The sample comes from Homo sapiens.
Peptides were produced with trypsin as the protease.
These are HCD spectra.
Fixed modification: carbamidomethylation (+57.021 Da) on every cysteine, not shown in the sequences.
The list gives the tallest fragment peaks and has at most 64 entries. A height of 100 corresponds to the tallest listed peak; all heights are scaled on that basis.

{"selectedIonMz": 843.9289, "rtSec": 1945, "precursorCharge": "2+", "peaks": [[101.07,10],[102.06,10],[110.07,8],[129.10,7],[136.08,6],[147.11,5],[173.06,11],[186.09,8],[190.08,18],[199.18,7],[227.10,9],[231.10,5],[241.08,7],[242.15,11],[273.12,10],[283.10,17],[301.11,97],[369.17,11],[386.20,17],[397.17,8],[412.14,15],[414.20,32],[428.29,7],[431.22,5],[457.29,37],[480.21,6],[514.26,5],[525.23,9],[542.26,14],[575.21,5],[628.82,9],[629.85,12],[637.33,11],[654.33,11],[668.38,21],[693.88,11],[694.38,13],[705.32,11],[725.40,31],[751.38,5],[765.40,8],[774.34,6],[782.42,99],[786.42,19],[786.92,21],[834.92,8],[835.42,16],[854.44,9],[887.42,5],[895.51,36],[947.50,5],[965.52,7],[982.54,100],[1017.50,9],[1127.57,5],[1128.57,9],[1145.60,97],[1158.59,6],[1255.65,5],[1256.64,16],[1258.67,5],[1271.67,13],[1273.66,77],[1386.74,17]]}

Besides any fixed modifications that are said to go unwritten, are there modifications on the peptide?
Yes. Modification list: deamidation on N1.

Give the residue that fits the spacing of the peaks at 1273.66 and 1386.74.
Measured gap 113.08 versus residue mass 113.08: a match to leucine or isoleucine (L/I).

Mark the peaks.
mz,ion
101.07,imm(Q)
129.10,y1-H2O
136.08,imm(Y)
147.11,y1
173.06,b2
186.09,internal GQ
242.15,internal QI
273.12,a3
283.10,b3-H2O
301.11,b3
386.20,a4
397.17,b4-NH3
414.20,b4
457.29,y4
514.26,a5
525.23,b5-NH3
542.26,b5
628.82,y12-NH3++
637.33,y12++
668.38,y6
693.88,y13++
694.38,y13++ iso1
705.32,b6
725.40,y7
765.40,y8-NH3
774.34,b7-H2O
782.42,y8
786.42,y15++
786.92,y15++ iso1
834.92,p-H2O++
835.42,p-NH3++
887.42,b8-H2O
895.51,y9
965.52,y10-NH3
982.54,y10
1128.57,y11-NH3
1145.60,y11
1255.65,y12-H2O
1256.64,y12-NH3
1273.66,y12
1386.74,y13

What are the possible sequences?
N(deam)GQIQYSIGGPNPGRK, almost certain

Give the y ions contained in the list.
y1, y4, y6, y7, y8, y9, y10, y11, y12, y13 and y15.

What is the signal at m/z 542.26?
It is b5 at m/z 542.26: the first 5 residues (NGQIQ), charge 1+.

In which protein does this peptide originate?
NHL repeat-containing protein 2 (NHLRC2, Q8NBF2), residues 254 to 269.